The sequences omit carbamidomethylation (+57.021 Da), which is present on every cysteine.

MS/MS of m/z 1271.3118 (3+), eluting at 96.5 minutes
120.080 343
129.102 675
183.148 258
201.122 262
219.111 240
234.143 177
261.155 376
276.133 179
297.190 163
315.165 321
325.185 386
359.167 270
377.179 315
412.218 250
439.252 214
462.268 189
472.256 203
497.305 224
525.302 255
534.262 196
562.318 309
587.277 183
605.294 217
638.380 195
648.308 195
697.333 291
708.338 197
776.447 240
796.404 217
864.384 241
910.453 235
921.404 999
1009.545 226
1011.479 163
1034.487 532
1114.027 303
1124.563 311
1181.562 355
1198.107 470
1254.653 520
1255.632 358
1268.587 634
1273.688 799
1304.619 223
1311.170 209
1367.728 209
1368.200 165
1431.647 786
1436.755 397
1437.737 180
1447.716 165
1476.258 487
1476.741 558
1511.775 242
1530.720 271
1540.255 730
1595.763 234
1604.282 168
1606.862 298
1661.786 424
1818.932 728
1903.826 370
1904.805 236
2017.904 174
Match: FAGTLDQGAGCLIIFDDAKPDGIYPATLDTITNISK
Certainty: near certain
Molecular formula: C170H267N41O56S
Precursor mass error: +2.9 ppm
Share of listed intensity explained: 46%
Cleavages seen: 19 of 35
Residues whose order the peaks leave open: F1-A2, L5-D6, Q7-G8, G10-C11, A18-K19, P20-D21, G22-I23, P25-D29, T30-I31, T32-I34, S35-K36
Marked peaks: F immonium = 120.080, y1-H2O = 129.102, b2 = 219.111, y2 = 234.143, b3 = 276.133, int(AKP) = 297.190, int(DAK) = 315.165, b4-H2O = 359.167, b4 = 377.179, int(DAKP) = 412.218, b5-H2O = 472.256, y5 = 562.318, b6-H2O = 587.277, b6 = 605.294, y7 = 776.447, y19²⁺ = 1009.545, y21²⁺ = 1124.563, y22²⁺ = 1198.107, y23²⁺ = 1254.653, y12 = 1273.688, b13 = 1304.619, y24²⁺ = 1311.170, y25²⁺ = 1367.728, y13 = 1436.755, y27²⁺ = 1476.258, y28²⁺ = 1511.775, y15 = 1606.862, b16-H2O = 1661.786, y17 = 1818.932

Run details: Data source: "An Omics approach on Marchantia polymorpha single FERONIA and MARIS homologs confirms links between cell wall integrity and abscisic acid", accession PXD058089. organism=Marchantia polymorpha. Thalli with rhizoids ground, urea/DTT extraction, chloroform-methanol precipitation, trypsin digest; pooled library SCX StageTip fractionation; EASY-nLC 1200 C18 nanoLC, Q Exactive Plus, data-dependent Top15 HCD. Conditions of this sample: run type: fraction series; material: thallus with rhizoids; pooled conditions: Tak-1, Tak-2, Mpfer-1, Mpmri-1; extract: strong cation exchange fractionation; fraction: SCX fraction 8. The peptides result from digestion with trypsin. Note that the data were acquired on Q Exactive Plus with HCD fragmentation.